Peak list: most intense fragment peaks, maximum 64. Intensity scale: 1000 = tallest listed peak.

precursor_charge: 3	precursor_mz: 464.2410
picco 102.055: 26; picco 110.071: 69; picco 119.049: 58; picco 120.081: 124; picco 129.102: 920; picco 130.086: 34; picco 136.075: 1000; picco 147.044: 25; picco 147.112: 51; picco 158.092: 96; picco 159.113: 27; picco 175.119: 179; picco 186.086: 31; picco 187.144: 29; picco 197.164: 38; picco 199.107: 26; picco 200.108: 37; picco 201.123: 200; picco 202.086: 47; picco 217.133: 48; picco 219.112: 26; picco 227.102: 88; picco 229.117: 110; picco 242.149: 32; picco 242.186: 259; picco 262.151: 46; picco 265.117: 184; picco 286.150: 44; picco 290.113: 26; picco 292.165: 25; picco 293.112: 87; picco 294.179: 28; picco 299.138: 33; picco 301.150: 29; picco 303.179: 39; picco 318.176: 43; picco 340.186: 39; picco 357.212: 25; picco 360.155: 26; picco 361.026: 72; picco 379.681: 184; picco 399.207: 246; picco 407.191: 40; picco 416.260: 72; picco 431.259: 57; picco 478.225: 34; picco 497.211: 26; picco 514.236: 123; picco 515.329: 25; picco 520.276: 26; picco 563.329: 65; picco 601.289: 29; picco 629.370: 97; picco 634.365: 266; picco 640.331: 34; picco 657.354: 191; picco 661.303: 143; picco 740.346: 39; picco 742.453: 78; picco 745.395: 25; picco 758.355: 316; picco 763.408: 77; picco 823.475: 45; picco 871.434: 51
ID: YKDILPFDHSR [likely]; else YKN(+0.98)ILPFDHSR [unlikely]
More than one sequence is compatible with the scan.
Fragment assignments (top candidate):
Imm-H 110.071
Imm-F 120.081
Imm-Y 136.075
y1-NH3 158.092
y1 175.119
y3++ 200.108
int(DI-CO) 201.123
int(DI) 229.117
y2 262.151
b2 292.165
int(KDI) 357.212
int(PFD) 360.155
y6++ 379.681
y3 399.207
b3 407.191
y4-NH3 497.211
y4 514.236
b4 520.276
y5 661.303
y6-H2O 740.346
y6 758.355
y7 871.434

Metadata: Taxonomy: Homo sapiens. Sample details: strain: SW480; material: cells; extract: cytoplasmic fraction; treatment: KP772; method: shotgun LC-MS/MS, Q Exactive. Proteins were digested with trypsin. Frag. method: HCD.